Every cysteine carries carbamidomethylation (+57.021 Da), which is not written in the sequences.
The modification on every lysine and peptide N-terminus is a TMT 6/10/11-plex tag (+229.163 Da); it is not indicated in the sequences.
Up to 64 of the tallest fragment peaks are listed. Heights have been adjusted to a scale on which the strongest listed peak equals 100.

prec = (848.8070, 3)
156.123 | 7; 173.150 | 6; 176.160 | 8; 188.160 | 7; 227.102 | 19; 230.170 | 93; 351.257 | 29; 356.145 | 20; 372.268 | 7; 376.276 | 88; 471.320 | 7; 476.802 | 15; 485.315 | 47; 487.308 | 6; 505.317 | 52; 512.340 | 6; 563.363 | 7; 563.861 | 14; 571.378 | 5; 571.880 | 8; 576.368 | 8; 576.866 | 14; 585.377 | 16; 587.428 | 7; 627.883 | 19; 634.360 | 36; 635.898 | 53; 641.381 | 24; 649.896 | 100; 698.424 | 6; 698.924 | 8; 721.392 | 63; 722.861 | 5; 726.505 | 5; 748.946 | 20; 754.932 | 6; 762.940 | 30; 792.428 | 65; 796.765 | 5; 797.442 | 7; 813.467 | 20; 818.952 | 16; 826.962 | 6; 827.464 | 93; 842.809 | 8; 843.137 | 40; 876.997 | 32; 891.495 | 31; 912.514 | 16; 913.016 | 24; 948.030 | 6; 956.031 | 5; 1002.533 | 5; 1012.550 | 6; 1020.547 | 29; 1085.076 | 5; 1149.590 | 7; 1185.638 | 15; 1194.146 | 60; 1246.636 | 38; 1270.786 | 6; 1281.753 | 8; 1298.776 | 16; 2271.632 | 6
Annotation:
376.28,y1+ +K
505.32,y2+ +E
634.36,y3+ +E
721.39,y4+ +S
792.43,y5+ +A
891.50,y6+ +V
1020.55,y7+ +E
1149.59,y8+ +E
1246.64,y9+ +P
587.43,b1+ +K
372.27,b2++ +R
485.32,b4++ +PE
585.38,b6++ +VT
1298.78,b7+ +E
649.90,b7++
698.42,b8++ +P
762.94,b9++ +E
827.46,b10++ +E
877.00,b11++ +V
912.51,b12++ +A
956.03,b13++ +S
1085.08,b15++ +EE
487.31,y2-H2O+
1002.53,y7-H2O+
726.51,b2-NH3+
476.80,b4-NH3++
576.37,b6-H2O++
1281.75,b7-NH3+
641.38,b7-NH3++
818.95,b10-NH3++
1270.79,a7+
842.81,prec-H2O+++
843.14,prec-NH3+++
227.10,internal-PE
356.15,internal-EPE
230.17,whole tag
698.92,b8++ M+1
913.02,b12++ M+1
Candidate peptides:
1. KRPEVTEPEEVASEEK (secure, 99%)
Modifications: only the fixed ones | Chemical formula: C102[13C]12H189N24[15N]3O37 | Calculated mass: 2543.4051 Da | Precursor error: -2.3 ppm | Intensity explained: 76% | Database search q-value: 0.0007 | Taxon: Mus musculus | Stretches of unproven order: P3-E4, V5-T6

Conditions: The sample derives from Mus musculus. Conditions of this sample: strain: C57BL/6 background; material: tibialis anterior muscle; health: mixed: healthy and Duchenne muscular dystrophy models; multiplexed genotypes: wild type, mdx, mdx52 (3 mice each); fraction: IEF fraction 56. The enzyme used for digestion was trypsin. The mass spectrometer used was Q Exactive, with HCD as the fragmentation method.